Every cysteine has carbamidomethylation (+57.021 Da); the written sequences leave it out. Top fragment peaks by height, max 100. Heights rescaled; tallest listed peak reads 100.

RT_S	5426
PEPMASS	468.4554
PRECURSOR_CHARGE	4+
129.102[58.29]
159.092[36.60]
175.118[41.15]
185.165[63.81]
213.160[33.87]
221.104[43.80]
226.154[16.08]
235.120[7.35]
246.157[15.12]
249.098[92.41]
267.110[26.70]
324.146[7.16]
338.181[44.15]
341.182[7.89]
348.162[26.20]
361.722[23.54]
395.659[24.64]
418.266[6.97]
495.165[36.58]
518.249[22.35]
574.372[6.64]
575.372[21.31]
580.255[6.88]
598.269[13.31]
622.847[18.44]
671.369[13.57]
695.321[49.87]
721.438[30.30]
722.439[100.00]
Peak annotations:
175.118	y1 +R
338.181	y2 +Y
598.269	y4 +EM
695.321	y5 +P
348.162	y5^2+
518.249	y8^2+ +PKD
267.110	b2 +EH
580.255	y4-18
249.098	b2-18
495.165	b4-18
226.154	internal-PK
235.120	internal-HP
324.146	internal-WH
341.182	internal-PKD
159.092	W immonium
Interpretation: EHMDWHPKDPEMYR
Confidence: 0.90
Calculated mass: 1869.7927 Da; Matched intensity: 49%; Bond coverage: 6 of 13; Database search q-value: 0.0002; From protein: Glycosyl transferase (PP_1786, Q88LZ0); Organism: Pseudomonas putida; Precursor neutral mass: 1869.792 Da; Stretches of unproven order: E1-H2, M3-H6, P7-D9, E11-M12

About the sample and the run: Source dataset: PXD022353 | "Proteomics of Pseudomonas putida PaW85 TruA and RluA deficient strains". Sample species: Pseudomonas putida KT2440. Sample conditions: strain: PaW85 (KT2440 isogenic); material: whole cells; genotype: truA deletion; medium: M9 glucose + casamino acids; time: mid-log phase. Proteolysis: trypsin. The peptides were measured on LTQ Orbitrap XL.